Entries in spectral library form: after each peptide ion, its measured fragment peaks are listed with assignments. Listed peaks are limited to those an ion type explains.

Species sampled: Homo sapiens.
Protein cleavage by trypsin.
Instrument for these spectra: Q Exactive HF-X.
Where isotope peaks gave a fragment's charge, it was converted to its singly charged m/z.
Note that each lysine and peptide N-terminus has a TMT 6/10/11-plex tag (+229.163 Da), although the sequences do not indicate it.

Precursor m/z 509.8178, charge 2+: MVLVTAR
112.087 (8) <imm(R-NH3)>
157.109 (2) <y1-H2O>
158.093 (18) <y1-NH3>
175.119 (55) <y1>
229.130 (9) <y2-NH3>
230.171 (100) <tag ion>
246.157 (4) <y2>
330.178 (7) <y3-NH3>
333.216 (10) <a1>
347.205 (4) <y3>
361.211 (20) <b1>
432.287 (4) <a2>
446.272 (4) <y4>
460.280 (31) <b2>
545.368 (2) <a3>
559.357 (6) <y5>
573.364 (37) <b3>
644.437 (2) <a4>
658.426 (10) <y6>
672.433 (20) <b4>
755.470 (5) <b5-H2O>
773.481 (6) <b5>
ID confidence: secure